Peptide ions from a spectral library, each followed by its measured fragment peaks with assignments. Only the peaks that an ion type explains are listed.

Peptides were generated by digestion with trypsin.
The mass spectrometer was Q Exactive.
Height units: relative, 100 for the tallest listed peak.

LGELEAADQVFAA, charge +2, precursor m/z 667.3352
120.0809 100 F immonium
161.0918 21 y2
171.1124 6 b2
258.1083 2 internal-AAD
300.1558 14 b3
308.1603 3 y3
314.1709 4 internal-LEA
315.1283 5 internal-ADQ
386.1650 2 internal-AADQ
413.2391 7 b4
429.2006 2 internal-GELE
514.2883 2 a5
542.2801 5 b5
613.3190 6 b6
799.3813 7 b8
909.4216 5 b9-H2O
927.4377 17 b9
1008.4899 2 b10-H2O
1026.5154 5 b10
Estimated probability: 0.99

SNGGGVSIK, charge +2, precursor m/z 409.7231
129.1024 66 y1-H2O
130.0868 35 y1-NH3
147.1130 71 y1
174.0872 20 a2
184.0718 15 b2-H2O
185.0557 46 b2-NH3
202.0824 54 b2
226.1185 6 internal-GVS-H2O
242.0773 6 b3-NH3
244.1276 7 internal-GVS
260.1970 26 y2
329.2208 6 y3-H2O
347.2296 66 y3
356.1195 7 b5-NH3
446.2952 6 y4
503.3210 39 y5
560.3381 26 y6
617.3622 100 y7
714.3785 58 y8-NH3
Estimated probability: 0.99

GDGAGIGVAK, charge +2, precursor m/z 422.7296
129.0651 8 internal-GA
129.1022 63 y1-H2O
130.0861 15 y1-NH3
143.1173 8 internal-GI-CO
145.0606 40 a2
147.1124 26 y1
171.1132 9 internal-GI
173.0557 79 b2
200.1396 11 y2-H2O
218.1502 74 y2
228.1335 28 internal-GIG
230.0775 54 b3
299.1713 12 internal-GAGI
299.2064 11 y3-H2O
374.2399 77 y4
487.3207 8 y5
544.3434 100 y6
615.3824 16 y7
672.4052 34 y8
Estimated probability: 0.99

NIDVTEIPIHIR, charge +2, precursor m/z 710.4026
183.1122 14 internal-VT-H2O
200.1390 100 a2
201.1227 13 internal-VT
228.1344 32 b2
229.1182 9 internal-ID
343.1609 34 b3
539.3245 11 y9^2+
635.4006 65 y5
748.4852 17 y6
877.5250 17 y7
978.5698 48 y8
1077.6383 10 y9
1192.6736 46 y10
Estimated probability: 0.99